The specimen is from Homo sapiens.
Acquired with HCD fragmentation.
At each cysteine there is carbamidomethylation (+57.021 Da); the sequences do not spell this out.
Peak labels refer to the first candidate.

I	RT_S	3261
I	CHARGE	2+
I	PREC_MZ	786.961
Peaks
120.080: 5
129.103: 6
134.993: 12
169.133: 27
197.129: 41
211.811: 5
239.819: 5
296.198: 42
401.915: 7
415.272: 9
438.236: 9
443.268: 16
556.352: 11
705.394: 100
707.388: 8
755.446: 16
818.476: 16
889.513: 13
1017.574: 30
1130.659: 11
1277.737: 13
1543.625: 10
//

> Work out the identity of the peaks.
y3 438.236; y6 705.394; y7 818.476; y8 889.513; y9 1017.574; y10 1130.659; y11 1277.737; b2 197.129; b3 296.198; b4 443.268; b5 556.352; b7 755.446; y1-H2O 129.103; a2 169.133; a4 415.272; immonium F 120.080

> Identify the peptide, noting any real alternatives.
PVVFLQAIPAVYQK
ID confidence: 0.99

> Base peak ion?
Ion y6 is the peak at m/z 705.394: the last 6 residues (PAVYQK), charge 1+.

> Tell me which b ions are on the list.
b2, b3, b4, b5 and b7.